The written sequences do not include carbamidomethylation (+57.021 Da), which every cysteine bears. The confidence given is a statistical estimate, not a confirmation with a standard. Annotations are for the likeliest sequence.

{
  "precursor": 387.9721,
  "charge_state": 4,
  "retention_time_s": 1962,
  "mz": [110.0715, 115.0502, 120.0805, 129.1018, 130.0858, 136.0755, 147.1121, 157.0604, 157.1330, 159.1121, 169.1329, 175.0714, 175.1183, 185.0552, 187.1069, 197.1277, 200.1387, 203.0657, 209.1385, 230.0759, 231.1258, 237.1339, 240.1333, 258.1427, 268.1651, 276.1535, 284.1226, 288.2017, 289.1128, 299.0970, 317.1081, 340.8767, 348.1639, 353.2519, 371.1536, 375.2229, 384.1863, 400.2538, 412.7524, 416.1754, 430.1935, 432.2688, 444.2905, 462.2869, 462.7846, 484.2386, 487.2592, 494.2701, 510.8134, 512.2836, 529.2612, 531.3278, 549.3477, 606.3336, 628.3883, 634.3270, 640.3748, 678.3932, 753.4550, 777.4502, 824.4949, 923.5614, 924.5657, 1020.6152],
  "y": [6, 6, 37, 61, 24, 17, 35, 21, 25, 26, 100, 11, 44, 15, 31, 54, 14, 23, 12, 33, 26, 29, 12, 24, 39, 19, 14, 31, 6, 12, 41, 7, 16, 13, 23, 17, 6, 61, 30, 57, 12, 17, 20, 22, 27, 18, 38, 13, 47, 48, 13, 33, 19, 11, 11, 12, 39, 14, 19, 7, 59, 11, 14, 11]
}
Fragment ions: y1 at 147.1121, y2 at 276.1535, y3 at 375.2229, y4 at 512.2836, y5 at 640.3748, y6 at 753.4550, y7 at 824.4949, y7^2 at 412.7524, y8 at 923.5614, y8^2 at 462.2869, y9 at 1020.6152, y9^2 at 510.8134, y9^3 at 340.8767, b2 at 187.1069, b4 at 416.1754, b5 at 529.2612, y1-18 at 129.1018, y1-17 at 130.0858, y2-18 at 258.1427, y4-18 at 494.2701, b3-18 at 284.1226, a2 at 159.1121, internal PVA at 268.1651, internal SDN-18 at 299.0970, internal SDN at 317.1081, internal SDNL at 430.1935, imm H at 110.0715
Best hit: VSDNLPVAIKHVEK
Chance of being right: 0.99
Mods: none
Bond coverage: 11 of 13
Protein's organism: Homo sapiens

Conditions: Sampled organism(s): Homo sapiens. Proteins were subjected to digestion with trypsin. The method of fragmentation was HCD.